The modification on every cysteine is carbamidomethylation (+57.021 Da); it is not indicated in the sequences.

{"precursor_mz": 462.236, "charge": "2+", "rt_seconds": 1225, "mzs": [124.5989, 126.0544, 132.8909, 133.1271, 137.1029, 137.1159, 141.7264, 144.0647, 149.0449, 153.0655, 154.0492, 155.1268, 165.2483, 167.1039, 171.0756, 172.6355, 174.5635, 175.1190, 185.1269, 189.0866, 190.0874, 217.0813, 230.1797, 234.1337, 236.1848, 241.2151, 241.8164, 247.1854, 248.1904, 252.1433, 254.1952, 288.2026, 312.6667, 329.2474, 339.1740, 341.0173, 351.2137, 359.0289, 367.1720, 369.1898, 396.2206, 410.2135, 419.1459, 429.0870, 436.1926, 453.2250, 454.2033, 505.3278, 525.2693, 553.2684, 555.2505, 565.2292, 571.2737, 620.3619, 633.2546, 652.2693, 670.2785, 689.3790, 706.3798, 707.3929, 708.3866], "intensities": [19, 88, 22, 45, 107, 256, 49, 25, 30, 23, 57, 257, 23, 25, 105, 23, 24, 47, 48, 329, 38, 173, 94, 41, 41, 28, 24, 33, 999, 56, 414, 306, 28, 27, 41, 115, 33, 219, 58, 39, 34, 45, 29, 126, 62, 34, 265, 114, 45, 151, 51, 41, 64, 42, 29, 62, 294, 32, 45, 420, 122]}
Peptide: SESDK[Label:13C(6)15N(2)]DVK[Label:13C(6)15N(2)] 99%
Elemental formula: C24[13C]12H62N6[15N]4O17 | Calculated monoisotopic mass: 922.4578 Da | Bond coverage: 6 of 7 | Protein match: Serine/arginine-rich splicing factor 11 (SRSF11, Q05519) | Taxon: Homo sapiens
Assigned peaks: 155.1268 [y1]; 254.1952 [y2]; 505.3278 [y4]; 620.3619 [y5]; 707.3929 [y6]; 217.0813 [b2]; 419.1459 [b4]; 555.2505 [b5]; 670.2785 [b6]; 137.1159 [y1-H2O]; 236.1848 [y2-H2O]; 351.2137 [y3-H2O]; 689.3790 [y6-H2O]; 410.2135 [y7-NH3++]; 652.2693 [b6-H2O]; 189.0866 [a2]; 453.2250 [prec-H2O++]; 339.1740 [internal SDK[Label:13C(6)15N(2)]]; 367.1720 [internal DK[Label:13C(6)15N(2)]D]; 454.2033 [internal SDK[Label:13C(6)15N(2)]D]

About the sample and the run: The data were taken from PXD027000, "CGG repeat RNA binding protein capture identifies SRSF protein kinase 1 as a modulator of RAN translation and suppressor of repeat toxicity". Sample species: Homo sapiens. The study captures proteins bound to CGG repeat RNA inside cells to find regulators of repeat-associated non-AUG (RAN) translation in FXTAS. HEK293T cells were SILAC-labelled, with light cells expressing a PP7-tagged AUG-nLuc control RNA, medium cells a CGG100 repeat RNA and heavy cells a GGGGCC70 repeat RNA. Tagged RNAs were pulled down via FLAG-tagged PP7 coat protein under basal conditions or after thapsigargin-induced stress, in two independent experiments. Conditions of this sample: strain: HEK293T; material: cells; extract: FLAG pull-down of PP7-tagged RNA. Peptides were produced with trypsin as the protease. Run on Orbitrap Fusion, fragmented with HCD.